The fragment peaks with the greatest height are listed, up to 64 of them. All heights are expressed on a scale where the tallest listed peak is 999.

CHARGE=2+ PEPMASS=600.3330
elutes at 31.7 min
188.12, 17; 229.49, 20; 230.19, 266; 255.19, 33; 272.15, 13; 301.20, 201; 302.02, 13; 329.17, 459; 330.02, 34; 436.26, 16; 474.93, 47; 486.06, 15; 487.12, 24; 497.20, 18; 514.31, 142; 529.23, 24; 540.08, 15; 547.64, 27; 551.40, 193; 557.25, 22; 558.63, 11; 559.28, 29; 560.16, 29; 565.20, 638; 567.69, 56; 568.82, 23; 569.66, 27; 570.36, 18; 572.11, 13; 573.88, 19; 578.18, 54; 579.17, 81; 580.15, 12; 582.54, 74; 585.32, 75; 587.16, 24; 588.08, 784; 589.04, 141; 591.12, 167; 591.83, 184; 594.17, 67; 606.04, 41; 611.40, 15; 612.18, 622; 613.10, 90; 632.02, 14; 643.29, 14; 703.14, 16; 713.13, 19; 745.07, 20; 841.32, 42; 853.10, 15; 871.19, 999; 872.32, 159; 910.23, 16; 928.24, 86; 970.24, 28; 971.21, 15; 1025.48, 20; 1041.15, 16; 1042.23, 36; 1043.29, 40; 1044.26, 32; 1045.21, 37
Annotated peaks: y4 = 487.12, y5 +T = 588.08, y8 +PAD = 871.19, b1 +(+229.16)-V = 329.17, b4 +PAD = 612.18, b6 +TQ = 841.32, b7 +S = 928.24, b8 +P = 1025.48, b4-18 = 594.17, a1 = 301.20, precursor-18^2 = 591.12, y5 M+1 = 589.04, b4 M+1 = 613.10, y8 M+1 = 872.32
Best candidate: (+229.16)-VPADTQSPR - 99%
Mass error: +0.5 ppm | Explained intensity: 59% | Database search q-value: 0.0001 | Protein's organism: Mus musculus | Neutral mass: 1198.651 Da

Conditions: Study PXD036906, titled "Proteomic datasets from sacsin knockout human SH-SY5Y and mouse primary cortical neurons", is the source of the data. The sample under study is from Mus musculus. The sample was digested using trypsin. These are CID spectra. Fragment m/z values are accurate only to about 0.5.